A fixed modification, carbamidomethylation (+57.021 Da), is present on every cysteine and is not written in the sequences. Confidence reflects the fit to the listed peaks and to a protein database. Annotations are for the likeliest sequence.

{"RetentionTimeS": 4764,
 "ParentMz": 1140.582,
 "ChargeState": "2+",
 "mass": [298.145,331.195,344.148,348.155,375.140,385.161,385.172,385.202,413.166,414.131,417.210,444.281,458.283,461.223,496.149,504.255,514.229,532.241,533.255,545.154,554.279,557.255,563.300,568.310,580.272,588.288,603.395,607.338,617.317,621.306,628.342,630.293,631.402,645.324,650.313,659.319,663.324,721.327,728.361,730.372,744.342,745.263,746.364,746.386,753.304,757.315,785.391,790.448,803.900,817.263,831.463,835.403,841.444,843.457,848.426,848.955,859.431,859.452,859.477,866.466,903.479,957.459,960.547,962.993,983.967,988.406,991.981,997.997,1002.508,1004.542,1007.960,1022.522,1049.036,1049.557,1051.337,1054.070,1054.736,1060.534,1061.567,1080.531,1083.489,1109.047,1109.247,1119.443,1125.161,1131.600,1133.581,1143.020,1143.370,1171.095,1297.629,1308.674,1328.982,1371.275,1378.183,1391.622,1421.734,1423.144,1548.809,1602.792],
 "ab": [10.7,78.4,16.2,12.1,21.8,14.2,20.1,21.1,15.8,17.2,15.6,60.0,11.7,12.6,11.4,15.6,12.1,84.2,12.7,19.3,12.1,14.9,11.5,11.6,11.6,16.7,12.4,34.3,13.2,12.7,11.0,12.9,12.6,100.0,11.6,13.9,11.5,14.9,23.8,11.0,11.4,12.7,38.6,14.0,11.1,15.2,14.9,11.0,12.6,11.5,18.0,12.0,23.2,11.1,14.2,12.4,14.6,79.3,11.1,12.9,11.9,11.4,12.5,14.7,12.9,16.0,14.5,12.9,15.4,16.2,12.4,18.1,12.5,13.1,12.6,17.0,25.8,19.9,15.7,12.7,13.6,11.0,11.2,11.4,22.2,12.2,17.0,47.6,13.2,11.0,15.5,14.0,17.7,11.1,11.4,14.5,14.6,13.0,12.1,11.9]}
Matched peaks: y3 (331.20); int. AEF (348.16); b4 (385.17); y4 (444.28); b5-H2O (514.23); b5 (532.24); y5 (607.34); b6 (645.32); b7-H2O (728.36); b7 (746.36); a8 (831.46); b8-H2O (841.44); b8 (859.45); y15-NH3(2+) (866.47); y12 (1421.73); b14 (1602.79)
Assignment: PSAEFITLNDCLQLAYLPSK (0.90)
Modifications: only the fixed ones
Elemental formula: C103H162N24O32S
Matched intensity: 34%
Measured neutral mass: 2279.149 Da
Order not fixed by the main ion series: P1-E4, N9-L14, P18-K20

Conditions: Source species: Homo sapiens. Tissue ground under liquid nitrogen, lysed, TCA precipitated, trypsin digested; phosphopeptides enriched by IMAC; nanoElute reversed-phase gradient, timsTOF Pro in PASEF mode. The protease here was trypsin.